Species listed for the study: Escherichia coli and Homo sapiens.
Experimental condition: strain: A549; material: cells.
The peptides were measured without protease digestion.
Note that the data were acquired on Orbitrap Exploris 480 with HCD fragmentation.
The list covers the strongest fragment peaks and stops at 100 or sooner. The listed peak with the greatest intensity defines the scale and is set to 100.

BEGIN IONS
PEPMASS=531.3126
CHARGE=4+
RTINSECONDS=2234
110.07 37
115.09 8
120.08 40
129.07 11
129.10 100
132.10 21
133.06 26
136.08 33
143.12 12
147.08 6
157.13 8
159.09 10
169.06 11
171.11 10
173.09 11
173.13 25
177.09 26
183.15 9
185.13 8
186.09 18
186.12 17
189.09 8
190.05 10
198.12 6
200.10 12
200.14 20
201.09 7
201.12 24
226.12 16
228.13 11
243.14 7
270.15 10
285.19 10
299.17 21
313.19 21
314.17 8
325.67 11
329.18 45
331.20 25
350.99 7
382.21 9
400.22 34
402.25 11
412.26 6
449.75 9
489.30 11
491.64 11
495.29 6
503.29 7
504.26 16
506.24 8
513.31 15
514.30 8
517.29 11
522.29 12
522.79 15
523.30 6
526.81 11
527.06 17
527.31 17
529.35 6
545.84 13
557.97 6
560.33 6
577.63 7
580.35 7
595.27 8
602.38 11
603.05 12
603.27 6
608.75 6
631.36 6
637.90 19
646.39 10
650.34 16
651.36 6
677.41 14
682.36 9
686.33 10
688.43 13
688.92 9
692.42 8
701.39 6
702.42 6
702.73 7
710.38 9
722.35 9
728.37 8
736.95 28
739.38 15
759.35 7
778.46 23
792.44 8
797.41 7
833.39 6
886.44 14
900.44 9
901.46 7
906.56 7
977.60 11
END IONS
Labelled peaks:
132.10 → y1 +I
402.25 → y4 +GRG
677.41 → y6 +FK
778.46 → y7 +T
906.56 → y8 +K
977.60 → y9 +A
489.30 → y9++
545.84 → y10++ +I
602.38 → y11++ +I
637.90 → y12++ +A
688.43 → y13++ +T
736.95 → y14++ +P
491.64 → y14+++
646.39 → y18+++
186.09 → b2 +GQ
650.34 → b6
325.67 → b6++
171.11 → y2-H2O
513.31 → y5-NH3
169.06 → b2-NH3
901.46 → b9-H2O
526.81 → precursor-H2O++++
527.06 → precursor-NH3++++
110.07 → H immonium
120.08 → F immonium
527.31 → precursor-NH3++++ isotope
Call: GQAKHQPTAIIAKTFKGRGI
Estimated confidence: almost certain
Theoretical neutral mass: 2121.2171 Da
Precursor error: +2.0 ppm
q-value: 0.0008
Species: Homo sapiens
Precursor neutral mass: 2121.221 Da
Order not shown by the fragments: G1-Q2, A3-Q6, F15-K16, G17-G19